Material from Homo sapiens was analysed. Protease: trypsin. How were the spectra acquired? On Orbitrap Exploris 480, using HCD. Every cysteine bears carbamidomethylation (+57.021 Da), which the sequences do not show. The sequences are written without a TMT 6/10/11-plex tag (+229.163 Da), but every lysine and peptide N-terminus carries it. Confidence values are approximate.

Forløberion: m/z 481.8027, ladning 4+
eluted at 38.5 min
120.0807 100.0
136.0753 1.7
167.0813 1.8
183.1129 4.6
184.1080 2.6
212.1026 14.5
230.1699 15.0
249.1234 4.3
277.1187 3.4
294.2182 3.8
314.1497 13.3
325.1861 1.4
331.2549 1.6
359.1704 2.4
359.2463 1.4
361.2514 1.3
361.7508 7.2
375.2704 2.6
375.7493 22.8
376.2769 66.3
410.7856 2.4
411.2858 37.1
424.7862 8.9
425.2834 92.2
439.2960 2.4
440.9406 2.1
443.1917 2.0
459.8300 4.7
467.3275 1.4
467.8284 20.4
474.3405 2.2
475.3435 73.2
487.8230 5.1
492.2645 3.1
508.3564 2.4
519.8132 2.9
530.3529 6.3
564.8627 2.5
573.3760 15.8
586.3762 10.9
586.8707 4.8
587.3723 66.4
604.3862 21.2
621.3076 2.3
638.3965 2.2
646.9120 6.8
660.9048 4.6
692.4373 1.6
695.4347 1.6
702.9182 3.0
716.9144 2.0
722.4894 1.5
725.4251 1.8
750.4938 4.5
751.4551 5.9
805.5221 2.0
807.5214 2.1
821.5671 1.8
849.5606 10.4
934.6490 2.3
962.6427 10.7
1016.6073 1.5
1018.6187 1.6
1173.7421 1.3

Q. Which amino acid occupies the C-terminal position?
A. Lysine, K.

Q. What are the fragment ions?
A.
376.2769 y1
475.3435 y2
604.3862 y3
751.4551 y4
294.2182 b1^2+
750.4938 b2
375.7493 b2^2+
849.5606 b3
425.2834 b3^2+
962.6427 b4
530.3529 b5^2+
1173.7421 b6
587.3723 b6^2+
660.9048 b7^2+
725.4251 b8^2+
359.2463 y1-NH3
586.3762 y3-H2O
716.9144 b8-NH3^2+
722.4894 a2
821.5671 a3
934.6490 a4
184.1080 int PN-CO
212.1026 int PN
249.1234 int FE-CO
277.1187 int FE
325.1861 int LPN
359.1704 int PNF
120.0807 F immonium
136.0753 Y immonium
230.1699 whole tag

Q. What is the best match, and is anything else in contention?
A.
1) KYVLPNFEVK (confident, 99%)

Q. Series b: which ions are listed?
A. b1, b2, b3, b4, b5, b6, b7 and b8.

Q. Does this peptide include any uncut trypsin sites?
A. 1 in total, after K1.

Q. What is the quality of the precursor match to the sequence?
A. Theoretical m/z = 481.8023, thus error = +0.8 ppm.

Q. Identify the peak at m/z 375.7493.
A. The peak at m/z 375.7493 belongs to b2^2+, i.e. the first 2 residues (KY), charge 2+.